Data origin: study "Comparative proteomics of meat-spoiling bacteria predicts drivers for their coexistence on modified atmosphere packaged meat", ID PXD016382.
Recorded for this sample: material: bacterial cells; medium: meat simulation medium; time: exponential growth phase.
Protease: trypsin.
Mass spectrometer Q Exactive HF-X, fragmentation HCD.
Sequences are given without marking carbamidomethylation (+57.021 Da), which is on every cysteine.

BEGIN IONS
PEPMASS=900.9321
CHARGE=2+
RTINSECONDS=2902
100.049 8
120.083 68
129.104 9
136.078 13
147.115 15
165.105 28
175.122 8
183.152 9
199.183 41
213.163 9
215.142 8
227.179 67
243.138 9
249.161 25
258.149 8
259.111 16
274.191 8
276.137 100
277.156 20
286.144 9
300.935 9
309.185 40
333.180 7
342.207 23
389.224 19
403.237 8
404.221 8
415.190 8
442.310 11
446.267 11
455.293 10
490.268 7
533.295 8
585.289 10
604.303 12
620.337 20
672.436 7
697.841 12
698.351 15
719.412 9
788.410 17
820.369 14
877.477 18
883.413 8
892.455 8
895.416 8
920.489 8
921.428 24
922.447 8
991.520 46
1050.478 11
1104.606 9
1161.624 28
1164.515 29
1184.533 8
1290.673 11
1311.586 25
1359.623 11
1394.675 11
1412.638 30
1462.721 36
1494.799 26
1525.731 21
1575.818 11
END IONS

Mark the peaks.
y1 +K = 147.115; y3 +QE = 404.221; y5 +AE = 604.303; y7 +SE = 820.369; y8 +T = 921.428; y9 +E = 1050.478; y10 +N = 1164.515; y11 +F = 1311.586; y12 +T = 1412.638; y13 +L = 1525.731; b2 +FQ = 276.137; b3 +L = 389.224; b4 +T = 490.268; y1-H2O = 129.104; y2-H2O = 258.149; b2-NH3 = 259.111; immonium F = 120.083

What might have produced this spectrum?
FQLTFNETSEAEQEK
Reliability: near certain
Further peaks fit a co-eluting peptide: ILIGDEGINGTVSGTVEK (2+, m/z 901.49): b2 = 227.179; y6 = 620.337; y9 = 877.477; y10 = 991.520; y11 = 1104.606; y12 = 1161.624; y13 = 1290.673; y15 = 1462.721; y16 = 1575.818